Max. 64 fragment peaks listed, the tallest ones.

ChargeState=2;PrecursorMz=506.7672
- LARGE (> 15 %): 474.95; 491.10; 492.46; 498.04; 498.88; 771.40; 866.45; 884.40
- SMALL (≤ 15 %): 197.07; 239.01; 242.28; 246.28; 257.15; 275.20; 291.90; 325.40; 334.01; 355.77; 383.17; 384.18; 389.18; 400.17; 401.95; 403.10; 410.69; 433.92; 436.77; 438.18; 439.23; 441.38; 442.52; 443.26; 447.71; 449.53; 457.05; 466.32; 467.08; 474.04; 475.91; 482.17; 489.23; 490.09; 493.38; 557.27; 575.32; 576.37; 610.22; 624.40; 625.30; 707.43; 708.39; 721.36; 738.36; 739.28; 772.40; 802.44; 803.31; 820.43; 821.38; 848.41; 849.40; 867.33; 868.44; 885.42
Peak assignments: 242.28 (b2); 257.15 (y2-18); 275.20 (y2); 389.18 (b3); 438.18 (y3); 498.04 (prec-18(2+)); 557.27 (b5-18); 575.32 (b5); 576.37 (b5 13C); 624.40 (y5); 625.30 (y5 13C); 721.36 (b6-17); 738.36 (b6); 771.40 (y6); 772.40 (y6 13C); 848.41 (b7-18); 849.40 (b7-17); 866.45 (b7); 867.33 (b7 13C); 884.40 (y7); 885.42 (y7 13C)
Putative peptide: KLM(ox)GEYQK (prob. 0.99)
Mods: oxidation on M3; Elemental formula: C44H73N11O14S; Monoisotopic mass: 1011.5059 Da; Error: +13.7 ppm; Bonds covered: 6 of 7; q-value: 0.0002; Measured neutral mass: 1011.520 Da; Order not shown by the fragments: G4-E5

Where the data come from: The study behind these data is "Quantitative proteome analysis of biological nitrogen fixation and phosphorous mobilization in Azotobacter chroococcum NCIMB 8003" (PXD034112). Proteolysis: trypsin. Instrument: Orbitrap Fusion, CID. Fragment masses are of low resolution, good to about 0.5 m/z.